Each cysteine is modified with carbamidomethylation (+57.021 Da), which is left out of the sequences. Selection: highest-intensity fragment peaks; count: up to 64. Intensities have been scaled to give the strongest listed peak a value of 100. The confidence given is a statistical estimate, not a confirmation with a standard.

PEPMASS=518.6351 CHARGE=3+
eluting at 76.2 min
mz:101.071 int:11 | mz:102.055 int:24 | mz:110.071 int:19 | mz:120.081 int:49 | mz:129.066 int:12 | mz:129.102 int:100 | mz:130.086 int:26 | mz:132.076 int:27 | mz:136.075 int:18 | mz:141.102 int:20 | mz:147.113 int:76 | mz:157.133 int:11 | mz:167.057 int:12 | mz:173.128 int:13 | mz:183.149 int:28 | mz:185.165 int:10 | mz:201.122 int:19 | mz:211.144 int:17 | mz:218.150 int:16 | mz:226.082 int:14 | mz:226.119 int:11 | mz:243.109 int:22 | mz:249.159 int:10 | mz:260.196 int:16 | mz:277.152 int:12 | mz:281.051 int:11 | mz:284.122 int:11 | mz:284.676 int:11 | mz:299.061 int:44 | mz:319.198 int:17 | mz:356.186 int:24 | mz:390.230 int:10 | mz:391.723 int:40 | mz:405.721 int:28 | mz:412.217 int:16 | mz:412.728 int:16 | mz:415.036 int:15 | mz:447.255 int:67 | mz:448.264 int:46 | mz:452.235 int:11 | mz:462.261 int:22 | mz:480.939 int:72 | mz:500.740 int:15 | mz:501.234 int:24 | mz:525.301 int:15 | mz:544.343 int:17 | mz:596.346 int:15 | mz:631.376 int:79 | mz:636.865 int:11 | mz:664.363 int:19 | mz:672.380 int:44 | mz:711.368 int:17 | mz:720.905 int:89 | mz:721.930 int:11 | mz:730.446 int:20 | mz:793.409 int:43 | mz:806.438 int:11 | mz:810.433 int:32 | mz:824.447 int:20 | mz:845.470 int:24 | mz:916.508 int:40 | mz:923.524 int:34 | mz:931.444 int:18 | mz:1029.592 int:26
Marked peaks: 147.11 = y1, 218.15 = y2, 319.20 = y3, 390.23 = y4, 447.26 = y5, 631.38 = y7, 720.91 = y14^2+, 480.94 = y14^3+, 810.43 = b7, 405.72 = b7^2+, 923.52 = b8, 462.26 = b8^2+, 129.10 = y1-18, 130.09 = y1-17, 793.41 = b7-17, 201.12 = a2
Call: LDQ[Ammonia-loss]DKVKLLAGATAK
Confidence in the match: 0.65
Close rivals: -
Neutral mass: 1552.883 Da

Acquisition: Sample conditions: material: tempeh; extract: SDS lysate, S-Trap tryptic peptides. Digestion: trypsin. Instrument: Orbitrap Exploris 480, HCD.